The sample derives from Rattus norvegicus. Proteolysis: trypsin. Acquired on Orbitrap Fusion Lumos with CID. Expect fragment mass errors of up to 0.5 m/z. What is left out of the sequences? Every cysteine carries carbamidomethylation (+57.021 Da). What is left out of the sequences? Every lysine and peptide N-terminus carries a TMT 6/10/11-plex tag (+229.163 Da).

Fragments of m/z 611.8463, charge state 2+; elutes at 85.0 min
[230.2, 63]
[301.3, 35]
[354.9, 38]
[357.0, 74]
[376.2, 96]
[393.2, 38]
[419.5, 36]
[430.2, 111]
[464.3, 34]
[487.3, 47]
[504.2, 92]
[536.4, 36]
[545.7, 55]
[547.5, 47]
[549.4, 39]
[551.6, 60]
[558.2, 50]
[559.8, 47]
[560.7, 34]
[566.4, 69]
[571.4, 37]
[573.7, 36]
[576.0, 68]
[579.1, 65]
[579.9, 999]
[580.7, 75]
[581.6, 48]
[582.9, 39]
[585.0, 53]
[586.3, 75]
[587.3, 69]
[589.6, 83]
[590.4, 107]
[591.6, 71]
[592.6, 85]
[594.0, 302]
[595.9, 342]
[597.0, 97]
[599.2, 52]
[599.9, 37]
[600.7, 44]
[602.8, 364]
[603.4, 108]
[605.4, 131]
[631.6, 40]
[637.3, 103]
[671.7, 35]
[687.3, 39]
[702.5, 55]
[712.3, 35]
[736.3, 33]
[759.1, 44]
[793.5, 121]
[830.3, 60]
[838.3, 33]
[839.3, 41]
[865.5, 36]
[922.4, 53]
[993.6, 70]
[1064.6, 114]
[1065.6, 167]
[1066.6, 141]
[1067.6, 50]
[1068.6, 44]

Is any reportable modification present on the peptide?
None.

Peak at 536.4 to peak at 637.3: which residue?
Subtraction gives 100.9, which matches the residue mass of threonine (T) (101.0).

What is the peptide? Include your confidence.
AEGVTCK
Assignment confidence: 98%

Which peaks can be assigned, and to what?
b1 = 301.3 | y1 = 376.2 | b2 = 430.2 | b3 = 487.3 | y2 = 536.4 | b4 = 586.3 | precursor-H2O 2+ = 602.8 | y3 = 637.3 | b5 = 687.3 | y5 = 793.5 | y6 = 922.4

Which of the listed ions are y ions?
y1, y2, y3, y5 and y6.

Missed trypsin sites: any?
The peptide contains none.